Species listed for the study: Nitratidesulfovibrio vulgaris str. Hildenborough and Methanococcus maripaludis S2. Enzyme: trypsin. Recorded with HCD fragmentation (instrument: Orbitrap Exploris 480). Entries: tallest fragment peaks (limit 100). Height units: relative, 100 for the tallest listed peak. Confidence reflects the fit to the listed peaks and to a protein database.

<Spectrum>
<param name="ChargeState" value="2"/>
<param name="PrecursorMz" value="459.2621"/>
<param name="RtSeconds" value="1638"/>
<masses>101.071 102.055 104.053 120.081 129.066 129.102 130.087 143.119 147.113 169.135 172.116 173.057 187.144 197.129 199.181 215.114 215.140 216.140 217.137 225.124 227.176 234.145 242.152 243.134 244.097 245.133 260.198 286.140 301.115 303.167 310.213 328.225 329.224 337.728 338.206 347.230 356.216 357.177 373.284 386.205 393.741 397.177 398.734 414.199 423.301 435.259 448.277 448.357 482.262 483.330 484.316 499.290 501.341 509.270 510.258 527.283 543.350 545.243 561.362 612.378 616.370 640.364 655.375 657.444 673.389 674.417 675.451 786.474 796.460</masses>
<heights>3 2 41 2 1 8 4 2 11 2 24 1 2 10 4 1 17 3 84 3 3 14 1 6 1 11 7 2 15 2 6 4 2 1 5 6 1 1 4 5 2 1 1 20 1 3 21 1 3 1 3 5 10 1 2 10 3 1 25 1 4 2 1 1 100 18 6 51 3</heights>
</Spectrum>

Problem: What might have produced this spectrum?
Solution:
* MLGDQLLK [0.99]

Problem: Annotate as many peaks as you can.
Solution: 101.07 [immonium Q], 104.05 [immonium M], 129.10 [y1-18], 130.09 [y1-17], 147.11 [y1], 173.06 [int GD], 199.18 [int LL-28], 217.14 [a2], 227.18 [int LL], 242.15 [int QL], 245.13 [b2], 260.20 [y2], 286.14 [int LGD], 301.12 [int GDQ], 357.18 [int DQL], 373.28 [y3], 393.74 [y7^2+], 414.20 [int LGDQ], 483.33 [y4-18], 484.32 [y4-17], 501.34 [y4], 545.24 [b5], 616.37 [y5], 655.38 [y6-18], 673.39 [y6], 786.47 [y7]

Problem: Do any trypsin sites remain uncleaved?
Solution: Missed sites: 0.

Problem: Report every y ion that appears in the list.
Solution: y1, y2, y3, y4, y5, y6 and y7.